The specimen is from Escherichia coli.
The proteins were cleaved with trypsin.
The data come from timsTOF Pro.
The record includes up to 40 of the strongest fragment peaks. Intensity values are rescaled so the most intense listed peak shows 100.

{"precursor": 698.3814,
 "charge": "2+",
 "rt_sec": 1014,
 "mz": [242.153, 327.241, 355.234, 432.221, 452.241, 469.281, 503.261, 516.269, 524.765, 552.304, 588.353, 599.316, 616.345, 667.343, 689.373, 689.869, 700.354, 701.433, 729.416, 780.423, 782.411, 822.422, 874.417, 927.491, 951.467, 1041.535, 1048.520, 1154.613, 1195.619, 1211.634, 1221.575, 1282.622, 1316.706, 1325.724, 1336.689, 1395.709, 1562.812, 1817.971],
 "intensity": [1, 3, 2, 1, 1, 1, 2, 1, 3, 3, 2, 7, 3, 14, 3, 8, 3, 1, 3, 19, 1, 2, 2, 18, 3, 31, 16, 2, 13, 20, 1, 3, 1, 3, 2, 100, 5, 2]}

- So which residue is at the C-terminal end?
  Arginine (R)

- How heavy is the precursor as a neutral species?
  M = (m/z − 1.00728) × 2 = 1394.748 Da.

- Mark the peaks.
  y4	552.304
y5 +D	667.343
y6 +I	780.423
y7 +F	927.491
y8 +N	1041.535
y9 +I	1154.613
y10 +G	1211.634
b3 +AIG	242.153
b4 +I	355.234
b5 +N	469.281
b6 +F	616.345
b7 +I	729.416
b6-NH3	599.316
a4	327.241
a6	588.353
a7	701.433
precursor-H2O++	689.373
precursor-NH3++	689.869
internal GINF	432.221

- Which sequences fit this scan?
  AIGINFIDTYIR
Confidence in the match: 90%

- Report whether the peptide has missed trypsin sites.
  Missed sites: 0.

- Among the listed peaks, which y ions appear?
  y4, y5, y6, y7, y8, y9 and y10.

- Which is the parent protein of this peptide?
  Quinone oxidoreductase 1 (qorA, P28304), residues 37 to 48.